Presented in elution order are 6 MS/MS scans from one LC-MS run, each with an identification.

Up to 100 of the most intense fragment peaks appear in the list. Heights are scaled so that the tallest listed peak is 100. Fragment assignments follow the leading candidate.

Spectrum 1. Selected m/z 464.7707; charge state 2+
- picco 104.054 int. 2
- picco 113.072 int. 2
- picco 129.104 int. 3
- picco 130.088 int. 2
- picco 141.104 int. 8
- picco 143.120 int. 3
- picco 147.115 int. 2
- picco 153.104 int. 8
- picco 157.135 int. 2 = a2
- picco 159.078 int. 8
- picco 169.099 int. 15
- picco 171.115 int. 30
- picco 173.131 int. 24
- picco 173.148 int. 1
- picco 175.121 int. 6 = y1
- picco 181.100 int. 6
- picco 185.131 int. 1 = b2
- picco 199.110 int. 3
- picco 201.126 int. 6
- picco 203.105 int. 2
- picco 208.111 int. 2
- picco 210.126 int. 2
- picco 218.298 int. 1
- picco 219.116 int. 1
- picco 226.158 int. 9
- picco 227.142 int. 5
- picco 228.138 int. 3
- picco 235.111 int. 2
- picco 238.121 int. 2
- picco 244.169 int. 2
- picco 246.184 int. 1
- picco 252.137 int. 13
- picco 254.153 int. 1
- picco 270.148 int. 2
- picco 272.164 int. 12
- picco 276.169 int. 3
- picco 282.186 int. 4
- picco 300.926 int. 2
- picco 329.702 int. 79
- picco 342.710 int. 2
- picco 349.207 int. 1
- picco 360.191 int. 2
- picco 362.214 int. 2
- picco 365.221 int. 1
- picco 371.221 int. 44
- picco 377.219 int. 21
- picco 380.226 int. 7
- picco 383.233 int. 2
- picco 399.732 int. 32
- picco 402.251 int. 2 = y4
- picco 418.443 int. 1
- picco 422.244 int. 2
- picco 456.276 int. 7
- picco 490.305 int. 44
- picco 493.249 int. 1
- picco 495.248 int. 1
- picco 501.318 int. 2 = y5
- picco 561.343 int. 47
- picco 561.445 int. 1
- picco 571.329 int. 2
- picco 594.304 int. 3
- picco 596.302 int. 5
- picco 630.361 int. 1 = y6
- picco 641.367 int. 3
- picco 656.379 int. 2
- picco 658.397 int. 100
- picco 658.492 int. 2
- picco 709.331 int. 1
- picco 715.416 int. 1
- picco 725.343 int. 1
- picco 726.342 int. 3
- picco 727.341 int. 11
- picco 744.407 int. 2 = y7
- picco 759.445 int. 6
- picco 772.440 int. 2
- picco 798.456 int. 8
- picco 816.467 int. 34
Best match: LANEVGLGR (probable, 90%)
Apparently also in the isolation window: IGTPAITTR/2 at m/z 465.28, with b2 171.12, b3 272.16, y2 276.17, y3 377.22, y4 490.31, y5 561.34, y6 658.40, y7 759.45, y8 816.47

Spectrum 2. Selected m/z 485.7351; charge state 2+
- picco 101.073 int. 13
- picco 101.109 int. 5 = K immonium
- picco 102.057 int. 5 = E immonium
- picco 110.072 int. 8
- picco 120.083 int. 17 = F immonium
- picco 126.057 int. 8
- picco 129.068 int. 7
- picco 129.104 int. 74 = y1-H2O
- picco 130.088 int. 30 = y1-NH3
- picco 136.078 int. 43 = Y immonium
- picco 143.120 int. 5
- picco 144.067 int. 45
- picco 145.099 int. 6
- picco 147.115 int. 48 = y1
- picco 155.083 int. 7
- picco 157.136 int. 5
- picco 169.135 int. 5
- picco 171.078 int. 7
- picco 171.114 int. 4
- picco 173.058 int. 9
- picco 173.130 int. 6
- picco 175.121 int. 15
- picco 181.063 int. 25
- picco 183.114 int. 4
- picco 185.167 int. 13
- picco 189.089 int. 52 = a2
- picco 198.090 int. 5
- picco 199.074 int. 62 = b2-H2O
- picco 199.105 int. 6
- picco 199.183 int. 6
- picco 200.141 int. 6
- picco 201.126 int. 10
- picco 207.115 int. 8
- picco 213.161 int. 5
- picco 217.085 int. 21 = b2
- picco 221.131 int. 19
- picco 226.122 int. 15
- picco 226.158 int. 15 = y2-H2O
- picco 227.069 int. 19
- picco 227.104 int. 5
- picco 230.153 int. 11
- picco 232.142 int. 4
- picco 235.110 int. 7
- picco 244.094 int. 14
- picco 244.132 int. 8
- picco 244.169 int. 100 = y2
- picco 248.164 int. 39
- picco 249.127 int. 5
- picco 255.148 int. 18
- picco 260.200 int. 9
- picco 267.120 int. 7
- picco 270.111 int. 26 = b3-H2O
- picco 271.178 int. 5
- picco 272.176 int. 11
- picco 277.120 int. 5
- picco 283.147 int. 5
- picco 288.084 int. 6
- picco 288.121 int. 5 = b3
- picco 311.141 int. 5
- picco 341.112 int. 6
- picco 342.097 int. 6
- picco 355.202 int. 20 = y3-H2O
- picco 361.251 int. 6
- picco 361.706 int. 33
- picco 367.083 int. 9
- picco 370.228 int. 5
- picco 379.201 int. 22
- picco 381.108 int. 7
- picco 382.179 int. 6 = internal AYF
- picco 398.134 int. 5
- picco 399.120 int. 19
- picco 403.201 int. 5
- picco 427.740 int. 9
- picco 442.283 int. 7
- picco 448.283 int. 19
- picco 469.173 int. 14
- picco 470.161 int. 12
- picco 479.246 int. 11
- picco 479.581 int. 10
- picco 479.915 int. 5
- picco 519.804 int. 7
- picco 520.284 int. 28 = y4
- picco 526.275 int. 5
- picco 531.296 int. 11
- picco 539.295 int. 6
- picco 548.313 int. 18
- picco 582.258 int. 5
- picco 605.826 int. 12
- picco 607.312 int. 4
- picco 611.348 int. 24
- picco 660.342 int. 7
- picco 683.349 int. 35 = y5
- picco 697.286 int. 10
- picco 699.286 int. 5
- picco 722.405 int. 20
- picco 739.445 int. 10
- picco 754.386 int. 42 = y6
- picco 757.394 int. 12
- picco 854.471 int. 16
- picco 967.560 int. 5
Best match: DTAYFEPK (confident, 99%)

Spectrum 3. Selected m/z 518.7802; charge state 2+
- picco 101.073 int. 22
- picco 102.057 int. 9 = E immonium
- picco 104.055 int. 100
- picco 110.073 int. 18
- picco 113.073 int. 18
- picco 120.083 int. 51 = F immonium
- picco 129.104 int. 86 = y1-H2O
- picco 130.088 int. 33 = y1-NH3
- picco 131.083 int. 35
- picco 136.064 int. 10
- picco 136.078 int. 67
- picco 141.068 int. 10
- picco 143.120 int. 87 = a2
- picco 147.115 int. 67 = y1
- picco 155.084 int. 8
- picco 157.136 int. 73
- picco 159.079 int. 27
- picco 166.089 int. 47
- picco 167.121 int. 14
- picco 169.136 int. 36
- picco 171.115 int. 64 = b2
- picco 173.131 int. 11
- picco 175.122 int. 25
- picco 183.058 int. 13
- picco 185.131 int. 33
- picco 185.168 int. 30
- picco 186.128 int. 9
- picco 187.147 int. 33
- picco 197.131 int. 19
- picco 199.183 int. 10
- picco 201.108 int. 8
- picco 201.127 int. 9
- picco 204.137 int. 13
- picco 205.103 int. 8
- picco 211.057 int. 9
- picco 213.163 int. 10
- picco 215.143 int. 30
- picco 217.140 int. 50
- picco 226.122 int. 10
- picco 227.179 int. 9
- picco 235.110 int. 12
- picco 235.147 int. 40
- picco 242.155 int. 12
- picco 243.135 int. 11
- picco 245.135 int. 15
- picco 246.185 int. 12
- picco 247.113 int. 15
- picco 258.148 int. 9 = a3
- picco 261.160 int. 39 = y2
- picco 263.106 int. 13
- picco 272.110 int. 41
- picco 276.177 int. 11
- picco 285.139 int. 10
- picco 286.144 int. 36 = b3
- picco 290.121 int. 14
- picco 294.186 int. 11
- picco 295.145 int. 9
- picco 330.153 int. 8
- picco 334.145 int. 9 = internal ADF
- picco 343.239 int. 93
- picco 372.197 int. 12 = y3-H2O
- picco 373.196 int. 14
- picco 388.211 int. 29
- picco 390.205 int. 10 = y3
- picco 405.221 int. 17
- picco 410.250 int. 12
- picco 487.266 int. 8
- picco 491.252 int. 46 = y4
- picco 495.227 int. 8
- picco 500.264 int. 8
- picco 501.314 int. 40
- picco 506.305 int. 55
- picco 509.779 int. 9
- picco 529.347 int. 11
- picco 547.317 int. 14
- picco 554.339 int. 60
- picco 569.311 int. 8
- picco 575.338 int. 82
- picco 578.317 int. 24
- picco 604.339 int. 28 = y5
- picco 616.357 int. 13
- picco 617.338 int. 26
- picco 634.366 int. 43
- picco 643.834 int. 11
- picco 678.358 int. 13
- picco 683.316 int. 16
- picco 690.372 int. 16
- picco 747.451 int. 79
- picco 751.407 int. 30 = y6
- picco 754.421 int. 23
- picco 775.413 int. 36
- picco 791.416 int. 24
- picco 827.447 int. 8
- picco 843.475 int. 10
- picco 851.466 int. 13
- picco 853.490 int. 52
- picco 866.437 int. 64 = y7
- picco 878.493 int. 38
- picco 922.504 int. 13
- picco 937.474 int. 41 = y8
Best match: VADFLTENK (probable, 90%)
Apparently also in the isolation window: GTMLQYPVK/2 at m/z 518.79, with b2 159.08, y2 246.19, b3 290.12, y3 343.24, y4 506.31, y5 634.37, y6 747.45, y7 878.49

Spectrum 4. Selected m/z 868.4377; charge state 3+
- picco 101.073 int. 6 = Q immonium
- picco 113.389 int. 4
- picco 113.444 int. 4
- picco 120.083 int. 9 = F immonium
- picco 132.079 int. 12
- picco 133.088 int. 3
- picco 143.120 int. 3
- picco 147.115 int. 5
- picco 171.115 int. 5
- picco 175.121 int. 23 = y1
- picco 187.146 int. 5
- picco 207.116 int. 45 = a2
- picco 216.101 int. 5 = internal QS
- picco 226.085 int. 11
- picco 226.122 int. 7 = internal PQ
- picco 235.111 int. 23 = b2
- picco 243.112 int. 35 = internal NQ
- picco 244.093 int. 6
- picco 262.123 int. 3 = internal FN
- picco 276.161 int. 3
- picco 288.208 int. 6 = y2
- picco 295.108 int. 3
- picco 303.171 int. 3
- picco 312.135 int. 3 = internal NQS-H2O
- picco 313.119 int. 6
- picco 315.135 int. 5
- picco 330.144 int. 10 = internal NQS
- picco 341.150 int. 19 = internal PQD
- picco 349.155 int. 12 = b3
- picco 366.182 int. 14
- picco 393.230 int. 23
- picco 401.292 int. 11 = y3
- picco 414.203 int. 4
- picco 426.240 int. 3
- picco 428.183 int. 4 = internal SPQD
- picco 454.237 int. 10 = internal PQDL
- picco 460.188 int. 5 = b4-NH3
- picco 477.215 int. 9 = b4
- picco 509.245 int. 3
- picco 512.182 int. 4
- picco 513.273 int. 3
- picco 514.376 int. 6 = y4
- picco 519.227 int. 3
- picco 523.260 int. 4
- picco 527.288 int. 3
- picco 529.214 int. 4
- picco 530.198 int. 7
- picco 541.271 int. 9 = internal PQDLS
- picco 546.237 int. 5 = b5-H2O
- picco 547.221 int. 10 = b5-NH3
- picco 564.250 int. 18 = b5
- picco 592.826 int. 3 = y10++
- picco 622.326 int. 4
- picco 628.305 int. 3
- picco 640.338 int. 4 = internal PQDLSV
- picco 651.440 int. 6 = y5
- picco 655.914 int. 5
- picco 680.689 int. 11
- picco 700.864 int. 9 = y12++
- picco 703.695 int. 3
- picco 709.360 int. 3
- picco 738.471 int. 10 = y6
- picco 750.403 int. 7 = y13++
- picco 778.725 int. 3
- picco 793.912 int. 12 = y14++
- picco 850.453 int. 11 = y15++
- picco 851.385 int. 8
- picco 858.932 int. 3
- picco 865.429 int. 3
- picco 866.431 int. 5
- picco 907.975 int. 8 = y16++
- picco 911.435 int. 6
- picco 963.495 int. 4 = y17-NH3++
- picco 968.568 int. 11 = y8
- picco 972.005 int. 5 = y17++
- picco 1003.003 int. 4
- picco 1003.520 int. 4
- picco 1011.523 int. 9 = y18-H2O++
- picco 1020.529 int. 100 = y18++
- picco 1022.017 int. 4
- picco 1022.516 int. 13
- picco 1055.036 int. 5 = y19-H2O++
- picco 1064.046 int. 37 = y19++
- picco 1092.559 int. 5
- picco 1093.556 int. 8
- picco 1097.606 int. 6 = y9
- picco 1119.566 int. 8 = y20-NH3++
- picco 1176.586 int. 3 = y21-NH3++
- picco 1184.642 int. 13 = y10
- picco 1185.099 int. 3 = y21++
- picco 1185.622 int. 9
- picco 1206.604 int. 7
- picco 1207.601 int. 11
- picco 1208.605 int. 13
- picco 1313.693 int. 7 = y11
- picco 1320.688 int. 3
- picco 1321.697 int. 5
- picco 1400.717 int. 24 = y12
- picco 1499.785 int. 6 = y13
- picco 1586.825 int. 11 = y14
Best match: SFNQSPQDLSVSESETESHLLIR (confident, 99%)

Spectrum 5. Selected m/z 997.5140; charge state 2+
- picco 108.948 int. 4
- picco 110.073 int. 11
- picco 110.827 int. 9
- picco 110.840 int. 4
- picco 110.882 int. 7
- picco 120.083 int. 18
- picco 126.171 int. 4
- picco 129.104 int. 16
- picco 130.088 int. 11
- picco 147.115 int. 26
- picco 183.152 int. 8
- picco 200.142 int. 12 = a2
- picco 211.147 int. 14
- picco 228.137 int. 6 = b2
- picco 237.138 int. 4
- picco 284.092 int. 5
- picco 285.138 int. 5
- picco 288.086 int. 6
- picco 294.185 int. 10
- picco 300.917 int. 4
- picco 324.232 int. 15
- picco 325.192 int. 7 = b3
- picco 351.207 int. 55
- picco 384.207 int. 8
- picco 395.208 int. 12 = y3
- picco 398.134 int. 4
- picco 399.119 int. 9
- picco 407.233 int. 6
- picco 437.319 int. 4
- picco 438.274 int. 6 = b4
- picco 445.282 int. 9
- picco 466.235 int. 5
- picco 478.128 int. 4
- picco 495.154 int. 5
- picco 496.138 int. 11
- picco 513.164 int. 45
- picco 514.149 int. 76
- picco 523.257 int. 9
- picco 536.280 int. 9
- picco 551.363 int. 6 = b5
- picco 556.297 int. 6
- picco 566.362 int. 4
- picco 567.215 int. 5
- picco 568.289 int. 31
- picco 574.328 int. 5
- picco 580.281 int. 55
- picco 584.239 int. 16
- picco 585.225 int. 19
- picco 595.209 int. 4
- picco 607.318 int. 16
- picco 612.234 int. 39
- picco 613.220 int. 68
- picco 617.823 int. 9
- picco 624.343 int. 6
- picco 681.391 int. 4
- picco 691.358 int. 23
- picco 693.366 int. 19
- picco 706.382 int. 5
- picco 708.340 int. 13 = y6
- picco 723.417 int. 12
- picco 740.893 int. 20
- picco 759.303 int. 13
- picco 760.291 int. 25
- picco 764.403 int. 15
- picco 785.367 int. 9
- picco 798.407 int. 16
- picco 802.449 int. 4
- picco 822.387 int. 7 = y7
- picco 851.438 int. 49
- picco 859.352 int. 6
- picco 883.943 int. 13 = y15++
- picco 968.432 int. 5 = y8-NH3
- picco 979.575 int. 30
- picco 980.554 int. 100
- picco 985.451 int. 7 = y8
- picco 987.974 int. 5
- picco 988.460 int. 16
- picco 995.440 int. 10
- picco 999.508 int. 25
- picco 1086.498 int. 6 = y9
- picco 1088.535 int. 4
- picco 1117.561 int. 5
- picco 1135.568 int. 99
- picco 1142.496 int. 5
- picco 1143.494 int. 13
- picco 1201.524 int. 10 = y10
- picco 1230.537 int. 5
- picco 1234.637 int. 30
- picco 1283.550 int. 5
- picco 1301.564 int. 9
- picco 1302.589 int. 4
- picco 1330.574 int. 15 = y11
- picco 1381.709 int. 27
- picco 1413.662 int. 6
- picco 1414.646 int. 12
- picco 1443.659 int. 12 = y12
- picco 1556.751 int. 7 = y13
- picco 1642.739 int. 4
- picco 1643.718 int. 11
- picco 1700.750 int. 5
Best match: NLPLLLEDTYNPTDGYR (probable, 90%)

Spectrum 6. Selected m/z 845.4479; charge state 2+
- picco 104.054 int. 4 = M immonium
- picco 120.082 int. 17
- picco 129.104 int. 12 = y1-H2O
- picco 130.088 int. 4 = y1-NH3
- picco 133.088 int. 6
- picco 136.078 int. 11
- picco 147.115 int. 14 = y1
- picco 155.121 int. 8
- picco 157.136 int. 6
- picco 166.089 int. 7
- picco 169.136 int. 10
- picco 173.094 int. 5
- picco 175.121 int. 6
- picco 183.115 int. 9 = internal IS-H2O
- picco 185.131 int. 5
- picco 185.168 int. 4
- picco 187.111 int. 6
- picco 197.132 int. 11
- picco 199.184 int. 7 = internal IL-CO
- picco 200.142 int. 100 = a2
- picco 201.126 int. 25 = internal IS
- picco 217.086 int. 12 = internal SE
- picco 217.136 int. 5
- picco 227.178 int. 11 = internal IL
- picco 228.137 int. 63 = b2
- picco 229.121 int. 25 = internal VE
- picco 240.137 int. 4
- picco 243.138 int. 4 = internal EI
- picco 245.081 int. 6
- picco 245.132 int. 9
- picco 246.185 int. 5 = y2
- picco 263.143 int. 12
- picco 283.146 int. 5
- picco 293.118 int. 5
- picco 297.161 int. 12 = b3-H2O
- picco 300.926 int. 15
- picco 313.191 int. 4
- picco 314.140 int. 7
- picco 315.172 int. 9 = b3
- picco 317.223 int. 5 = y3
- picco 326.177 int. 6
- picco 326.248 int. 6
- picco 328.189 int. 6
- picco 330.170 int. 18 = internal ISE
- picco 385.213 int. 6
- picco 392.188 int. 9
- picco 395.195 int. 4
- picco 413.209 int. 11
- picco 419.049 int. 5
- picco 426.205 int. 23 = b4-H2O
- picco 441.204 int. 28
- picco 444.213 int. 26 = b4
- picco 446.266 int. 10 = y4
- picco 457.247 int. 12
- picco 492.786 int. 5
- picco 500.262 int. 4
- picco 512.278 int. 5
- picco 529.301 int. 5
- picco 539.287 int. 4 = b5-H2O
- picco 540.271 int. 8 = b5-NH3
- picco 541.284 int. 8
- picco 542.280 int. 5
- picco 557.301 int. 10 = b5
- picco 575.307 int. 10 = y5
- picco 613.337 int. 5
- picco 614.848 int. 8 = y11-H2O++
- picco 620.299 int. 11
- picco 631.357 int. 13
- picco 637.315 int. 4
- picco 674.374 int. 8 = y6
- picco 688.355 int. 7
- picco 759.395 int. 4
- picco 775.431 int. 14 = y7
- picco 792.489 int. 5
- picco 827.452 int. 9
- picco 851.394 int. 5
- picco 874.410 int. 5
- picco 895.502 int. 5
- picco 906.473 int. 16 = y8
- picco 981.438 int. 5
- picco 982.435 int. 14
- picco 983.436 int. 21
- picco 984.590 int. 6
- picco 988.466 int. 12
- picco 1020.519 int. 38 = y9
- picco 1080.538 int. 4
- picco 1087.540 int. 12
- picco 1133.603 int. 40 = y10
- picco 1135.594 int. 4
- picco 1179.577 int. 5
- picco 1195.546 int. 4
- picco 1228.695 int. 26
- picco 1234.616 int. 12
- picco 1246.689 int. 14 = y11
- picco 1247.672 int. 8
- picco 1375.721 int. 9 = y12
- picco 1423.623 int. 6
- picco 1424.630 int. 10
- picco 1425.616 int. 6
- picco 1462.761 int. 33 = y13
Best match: NISEILNMTVEEAVK (probable, 90%)

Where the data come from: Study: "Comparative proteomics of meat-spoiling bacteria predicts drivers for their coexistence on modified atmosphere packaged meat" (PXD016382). The sample: material: bacterial cells; medium: meat simulation medium; time: exponential growth phase. Proteolytic enzyme: trypsin. The measurements used Q Exactive HF-X as the mass spectrometer and HCD for fragmentation.